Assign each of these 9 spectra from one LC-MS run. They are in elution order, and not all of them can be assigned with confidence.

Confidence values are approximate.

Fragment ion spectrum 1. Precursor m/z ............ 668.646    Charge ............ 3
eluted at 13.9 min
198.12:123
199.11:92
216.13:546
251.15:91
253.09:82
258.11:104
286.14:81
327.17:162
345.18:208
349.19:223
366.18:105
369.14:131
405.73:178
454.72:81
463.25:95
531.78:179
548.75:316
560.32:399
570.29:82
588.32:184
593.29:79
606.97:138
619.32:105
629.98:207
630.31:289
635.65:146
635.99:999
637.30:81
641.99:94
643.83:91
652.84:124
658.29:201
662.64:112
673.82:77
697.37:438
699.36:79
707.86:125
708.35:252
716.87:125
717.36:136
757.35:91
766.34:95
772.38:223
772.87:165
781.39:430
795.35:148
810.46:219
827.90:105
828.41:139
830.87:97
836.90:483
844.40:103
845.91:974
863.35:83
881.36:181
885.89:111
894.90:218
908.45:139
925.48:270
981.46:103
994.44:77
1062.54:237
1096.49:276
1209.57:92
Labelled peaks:
658.29,y5
795.35,y6
908.45,y7
454.72,y7^2
637.30,y10^2
894.90,y14^2
216.13,b2
345.18,b3
844.40,b7
981.46,b8
1096.49,b9
548.75,b9^2
1209.57,b10
673.82,b11^2
885.89,b14^2
560.32,y5-H3PO4
697.37,y6-H3PO4
349.19,y6-H3PO4^2
810.46,y7-H3PO4
405.73,y7-H3PO4^2
925.48,y8-H3PO4
463.25,y8-H3PO4^2
1062.54,y9-H3PO4
531.78,y9-H3PO4^2
588.32,y10-H3PO4^2
652.84,y11-H3PO4^2
716.87,y12-H3PO4^2
757.35,y12-NH3^2
781.39,y13-H3PO4^2
845.91,y14-H3PO4^2
198.12,b2-H2O
199.11,b2-NH3
327.17,b3-H2O
836.90,b14-H3PO4^2
635.99,p-H3PO4^3
662.64,p-H2O^3
251.15,internal LH
253.09,internal HD
258.11,internal EQ
366.18,internal LHD
717.36,y12-H3PO4^2 isotope
Peptide candidates:
1. SKEEQELHDIHST[Phospho]RSK	more likely than not, 65%
2. SKEEQELHDIHS[Phospho]TRSK	less likely, 30%
Protein match: Neuronal membrane glycoprotein M6-a (Gpm6a, P35802)

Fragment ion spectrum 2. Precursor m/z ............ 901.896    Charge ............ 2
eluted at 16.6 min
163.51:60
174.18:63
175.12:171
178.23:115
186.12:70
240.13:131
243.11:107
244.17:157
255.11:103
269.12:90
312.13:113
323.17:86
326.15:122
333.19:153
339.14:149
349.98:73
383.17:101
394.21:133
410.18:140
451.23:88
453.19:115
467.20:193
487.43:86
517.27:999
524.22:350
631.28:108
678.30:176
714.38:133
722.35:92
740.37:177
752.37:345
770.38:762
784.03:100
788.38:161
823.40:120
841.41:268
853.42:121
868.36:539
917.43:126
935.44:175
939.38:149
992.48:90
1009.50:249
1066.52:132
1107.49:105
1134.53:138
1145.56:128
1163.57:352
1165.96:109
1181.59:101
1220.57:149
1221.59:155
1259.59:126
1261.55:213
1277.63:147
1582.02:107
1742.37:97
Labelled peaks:
175.12,y1
333.19,y3
517.27,y5
868.36,y8
939.38,y9
1107.49,y11
1261.55,y13
631.28,y13^2
243.11,b4
935.44,b14
770.38,y8-H3PO4
841.41,y9-H3PO4
1009.50,y11-H3PO4
1066.52,y12-H3PO4
1163.57,y13-H3PO4
1277.63,y15-H3PO4
339.14,b6-H2O
410.18,b7-H2O
467.20,b8-H2O
524.22,b9-H2O
678.30,b11-H2O
917.43,b14-H2O
240.13,internal PAA
269.12,internal GGPG
323.17,internal PGPA
394.21,internal PGPAA
Peptide candidates:
1. AGGGGGAGGPGPAAPSS[Phospho]PSSAR	more likely than not, 80%
2. AGGGGGAGGPGPAAPS[Phospho]SPSSAR	less likely, 10%
Protein match: ubiquitinyl hydrolase 1 (Usp31, E9Q6Y8)

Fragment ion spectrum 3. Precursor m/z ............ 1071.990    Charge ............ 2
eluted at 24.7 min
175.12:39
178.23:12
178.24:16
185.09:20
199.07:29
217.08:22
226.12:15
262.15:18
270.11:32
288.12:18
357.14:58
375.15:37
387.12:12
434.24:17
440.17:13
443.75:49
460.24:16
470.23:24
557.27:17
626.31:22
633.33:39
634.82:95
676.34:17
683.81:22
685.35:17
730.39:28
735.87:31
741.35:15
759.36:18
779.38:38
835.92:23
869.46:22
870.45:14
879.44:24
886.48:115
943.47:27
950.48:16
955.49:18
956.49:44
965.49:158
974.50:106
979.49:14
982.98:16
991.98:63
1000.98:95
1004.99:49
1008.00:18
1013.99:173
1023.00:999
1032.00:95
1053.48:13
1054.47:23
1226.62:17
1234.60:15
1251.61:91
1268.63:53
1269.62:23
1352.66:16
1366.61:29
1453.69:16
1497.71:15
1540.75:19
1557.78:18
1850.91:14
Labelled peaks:
175.12,y1
262.15,y2
434.24,y4
633.33,y6
886.48,y8
1053.48,y9
1366.61,y12
683.81,y12^2
217.08,b2
288.12,b3
375.15,b4
869.46,y8-NH3
1268.63,y12-H3PO4
634.82,y12-H3PO4^2
685.35,y13-H3PO4^2
735.87,y14-H3PO4^2
1557.78,y15-H3PO4
779.38,y15-H3PO4^2
835.92,y16-H3PO4^2
879.44,y17-H3PO4^2
965.49,y19-H3PO4^2
199.07,b2-H2O
270.11,b3-H2O
357.14,b4-H2O
470.23,b5-H2O
759.36,b8-H2O
1023.00,p-H3PO4^2
185.09,internal PS
Peptide candidates:
1. DTASLSTTPSES[Phospho]PRAQATSR	highly likely, 85%
2. DTASLSTTPS[Phospho]ESPRAQATSR	less likely, 15%
Protein match: Gephyrin (Gphn, Q8BUV3)

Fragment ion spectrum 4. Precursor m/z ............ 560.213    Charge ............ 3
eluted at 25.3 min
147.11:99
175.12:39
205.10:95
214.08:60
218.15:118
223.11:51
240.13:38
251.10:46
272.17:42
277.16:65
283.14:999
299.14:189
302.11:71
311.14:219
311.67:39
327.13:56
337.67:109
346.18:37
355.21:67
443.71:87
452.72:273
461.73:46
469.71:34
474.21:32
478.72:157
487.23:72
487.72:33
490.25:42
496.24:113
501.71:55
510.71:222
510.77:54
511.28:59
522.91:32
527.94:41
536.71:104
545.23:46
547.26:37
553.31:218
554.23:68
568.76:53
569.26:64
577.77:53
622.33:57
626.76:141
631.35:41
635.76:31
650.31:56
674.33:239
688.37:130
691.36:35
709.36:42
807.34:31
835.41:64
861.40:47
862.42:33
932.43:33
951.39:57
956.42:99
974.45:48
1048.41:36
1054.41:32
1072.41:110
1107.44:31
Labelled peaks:
147.11,y1
218.15,y2
355.21,y3
553.31,y5
277.16,y5^2
807.34,y7
951.39,y9
311.14,b2
474.21,b3
622.33,y6-H3PO4
311.67,y6-H3PO4^2
709.36,y7-H3PO4
510.71,y10-H3PO4^2
1107.44,y11-H3PO4
554.23,y11-H3PO4^2
635.76,y12-H3PO4^2
283.14,a2
223.11,internal YS-CO
251.10,internal YS
299.14,internal YY-CO
327.13,internal YY
Peptide candidates:
1. FYYSS[Phospho]GSSS[Phospho]PTHAK	highly likely, 85%
2. FYYSSGS[Phospho]SS[Phospho]PTHAK	less likely, 5%
3. FYYS[Phospho]SGSSS[Phospho]PTHAK	less likely, 5%
Protein match: Claudin-11 (Cldn11, Q60771)

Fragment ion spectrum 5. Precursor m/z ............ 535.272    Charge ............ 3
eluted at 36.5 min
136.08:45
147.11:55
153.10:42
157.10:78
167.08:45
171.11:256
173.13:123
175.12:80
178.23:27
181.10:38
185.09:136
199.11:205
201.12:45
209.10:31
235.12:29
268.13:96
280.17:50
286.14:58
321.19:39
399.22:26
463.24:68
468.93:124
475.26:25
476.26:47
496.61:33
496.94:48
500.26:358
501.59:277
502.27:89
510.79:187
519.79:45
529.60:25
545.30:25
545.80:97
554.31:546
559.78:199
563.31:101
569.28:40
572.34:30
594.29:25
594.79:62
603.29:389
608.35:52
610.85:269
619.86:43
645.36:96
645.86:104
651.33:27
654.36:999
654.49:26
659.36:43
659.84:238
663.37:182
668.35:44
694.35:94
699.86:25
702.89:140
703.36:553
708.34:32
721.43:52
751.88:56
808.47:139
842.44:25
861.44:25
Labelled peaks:
175.12,y1
500.26,y4
559.78,y9^2
603.29,y10^2
659.84,y11^2
703.36,y12^2
751.88,y13^2
501.59,y13^3
199.11,b2
286.14,b3
399.22,b4
569.28,y5-H3PO4
668.35,y6-H3PO4
510.79,y9-H3PO4^2
554.31,y10-H3PO4^2
594.29,y10-H2O^2
594.79,y10-NH3^2
610.85,y11-H3PO4^2
651.33,y11-NH3^2
654.36,y12-H3PO4^2
694.35,y12-H2O^2
702.89,y13-H3PO4^2
181.10,b2-H2O
268.13,b3-H2O
171.11,a2
529.60,p-NH3^3
157.10,internal PS-CO
167.08,internal PS-H2O
173.13,internal SI-CO
185.09,internal PS
201.12,internal SI
Peptide candidates:
1. TPSISPVRVS[Phospho]PNNR	almost certain, 99%
Protein match: Catenin delta-2 (Ctnnd2, O35927)

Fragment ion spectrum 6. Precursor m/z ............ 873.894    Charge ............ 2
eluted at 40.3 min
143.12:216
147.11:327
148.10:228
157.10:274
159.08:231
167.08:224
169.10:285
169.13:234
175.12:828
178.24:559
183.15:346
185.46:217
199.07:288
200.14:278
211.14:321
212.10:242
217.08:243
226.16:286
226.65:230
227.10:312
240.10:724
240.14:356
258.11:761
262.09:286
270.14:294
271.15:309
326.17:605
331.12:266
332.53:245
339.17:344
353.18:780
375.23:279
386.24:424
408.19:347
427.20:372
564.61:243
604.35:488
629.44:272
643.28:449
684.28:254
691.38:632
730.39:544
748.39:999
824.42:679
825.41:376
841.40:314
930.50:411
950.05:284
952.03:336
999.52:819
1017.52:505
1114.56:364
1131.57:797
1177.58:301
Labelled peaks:
175.12,y1
375.23,y3
604.35,y6
691.38,y7
748.39,y8
258.11,b2
730.39,y8-H2O
930.50,y10-H3PO4
1131.57,y12-H3PO4
240.10,b2-H2O
353.18,b3-H2O
Peptide candidates:
1. EQLM[Oxidation]NSS[Phospho]LGSGTASLR	highly likely, 95%
Protein match: Disks large homolog 4 (Dlg4, Q62108)

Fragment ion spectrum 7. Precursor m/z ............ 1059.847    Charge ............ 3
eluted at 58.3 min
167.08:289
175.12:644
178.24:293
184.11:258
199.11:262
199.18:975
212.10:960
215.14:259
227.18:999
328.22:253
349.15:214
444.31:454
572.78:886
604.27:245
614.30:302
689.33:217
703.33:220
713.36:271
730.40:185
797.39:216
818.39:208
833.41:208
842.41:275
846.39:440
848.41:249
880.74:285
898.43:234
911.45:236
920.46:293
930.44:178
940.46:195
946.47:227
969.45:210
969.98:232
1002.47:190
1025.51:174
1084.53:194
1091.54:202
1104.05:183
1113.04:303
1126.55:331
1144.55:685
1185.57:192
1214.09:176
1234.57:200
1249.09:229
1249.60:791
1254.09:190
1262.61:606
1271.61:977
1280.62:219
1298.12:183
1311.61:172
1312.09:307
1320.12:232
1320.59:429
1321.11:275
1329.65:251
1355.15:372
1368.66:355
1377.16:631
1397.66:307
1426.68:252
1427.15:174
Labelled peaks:
175.12,y1
444.31,y3
946.47,y7
1144.55,y9
572.78,y9^2
846.39,y14^2
1320.12,y24^2
227.18,b2
328.22,b3
1126.55,y9-H2O
614.30,y10-H3PO4^2
713.36,y12-H3PO4^2
797.39,y14-H3PO4^2
1234.57,y22-NH3^2
1311.61,y24-NH3^2
199.18,a2
604.27,internal PGYGTQ
Peptide candidates:
1. LLTPNPGYGTQVGTSPAPTT[Phospho]PTEEEDLRR	highly likely, 85%
2. LLTPNPGYGTQVGTSPAPT[Phospho]TPTEEEDLRR	less likely, 5%
Protein match: Mucolipin-1 (Mcoln1, Q99J21)

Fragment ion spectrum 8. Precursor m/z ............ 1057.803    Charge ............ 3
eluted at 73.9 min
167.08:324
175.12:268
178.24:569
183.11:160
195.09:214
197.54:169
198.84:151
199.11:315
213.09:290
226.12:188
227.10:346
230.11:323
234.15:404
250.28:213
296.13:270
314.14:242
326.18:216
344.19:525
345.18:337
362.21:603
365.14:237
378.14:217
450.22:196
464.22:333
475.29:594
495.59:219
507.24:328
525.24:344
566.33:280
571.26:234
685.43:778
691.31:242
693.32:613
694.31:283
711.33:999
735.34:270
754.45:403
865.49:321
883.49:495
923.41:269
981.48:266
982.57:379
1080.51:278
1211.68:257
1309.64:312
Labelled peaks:
234.15,y2
362.21,y3
475.29,y4
685.43,y6
981.48,y8
1309.64,y11
195.09,b2
525.24,b5
711.33,b6
923.41,b8
344.19,y3-H2O
345.18,y3-NH3
754.45,y7-H3PO4
883.49,y8-H3PO4
982.57,y9-H3PO4
1211.68,y11-H3PO4
507.24,b5-H2O
693.32,b6-H2O
199.11,internal PE-CO
213.09,internal PD
227.10,internal PE
230.11,internal TQ
296.13,internal PDT-H2O
314.14,internal PDT
Peptide candidates:
1. GHTQTWPDTSS[Phospho]PEVMQTQVES[Phospho]PLLQSK	more likely than not, 70%
2. GHTQTWPDTS[Phospho]SPEVMQTQVES[Phospho]PLLQSK	less likely, 10%
3. GHTQTWPDT[Phospho]SSPEVMQTQVES[Phospho]PLLQSK	less likely, 10%
Protein match: Serine/arginine repetitive matrix protein 2 (Srrm2, Q8BTI8)

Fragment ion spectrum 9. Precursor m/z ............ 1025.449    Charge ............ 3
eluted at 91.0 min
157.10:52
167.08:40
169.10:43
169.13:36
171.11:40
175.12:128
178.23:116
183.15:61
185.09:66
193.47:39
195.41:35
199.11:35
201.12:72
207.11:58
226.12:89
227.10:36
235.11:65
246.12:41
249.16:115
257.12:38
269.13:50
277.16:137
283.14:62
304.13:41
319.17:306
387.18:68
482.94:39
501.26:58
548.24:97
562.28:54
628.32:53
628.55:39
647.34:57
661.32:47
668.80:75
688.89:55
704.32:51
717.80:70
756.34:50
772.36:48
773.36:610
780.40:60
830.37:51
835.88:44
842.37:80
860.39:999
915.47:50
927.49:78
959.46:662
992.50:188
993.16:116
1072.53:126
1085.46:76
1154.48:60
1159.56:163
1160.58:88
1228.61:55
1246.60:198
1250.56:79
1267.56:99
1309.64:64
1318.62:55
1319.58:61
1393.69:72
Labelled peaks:
175.12,y1
319.17,y3
548.24,y6
773.36,y8
387.18,y8^2
860.39,y9
959.46,y10
1159.56,y12
1246.60,y13
277.16,b2
1085.46,b9
756.34,y8-NH3
842.37,y9-H2O
1154.48,b10-H3PO4
1267.56,b11-H3PO4
249.16,a2
157.10,internal SP-CO
167.08,internal SP-H2O
185.09,internal SP
201.12,internal IS
207.11,internal SF-CO
226.12,internal PQ
235.11,internal SF
Peptide candidates:
1. IYIDS[Phospho]PTNTS[Phospho]ISAASFSSLVSPQGGDGSR	about even, 40%
2. IYIDS[Phospho]PTNTSISAAS[Phospho]FSSLVSPQGGDGSR	less likely, 25%
3. IYIDS[Phospho]PTNTSIS[Phospho]AASFSSLVSPQGGDGSR	less likely, 15%
4. IYIDS[Phospho]PTNT[Phospho]SISAASFSSLVSPQGGDGSR	less likely, 5%
Protein match: Sphingomyelin phosphodiesterase 3 (Smpd3, Q9JJY3)

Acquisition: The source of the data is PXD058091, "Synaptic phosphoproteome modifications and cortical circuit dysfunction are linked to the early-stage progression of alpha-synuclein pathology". Material from Mus musculus was analysed. Conditions of this sample: strain: C57; material: sensorimotor cortex homogenate; treatment: monomeric alpha-synuclein (control); time: 3 months post-injection; extract: phosphopeptide enrichment (PolyMAC). Proteins were proteolysed with trypsin. Which instrument and fragmentation? Orbitrap Fusion Lumos and HCD.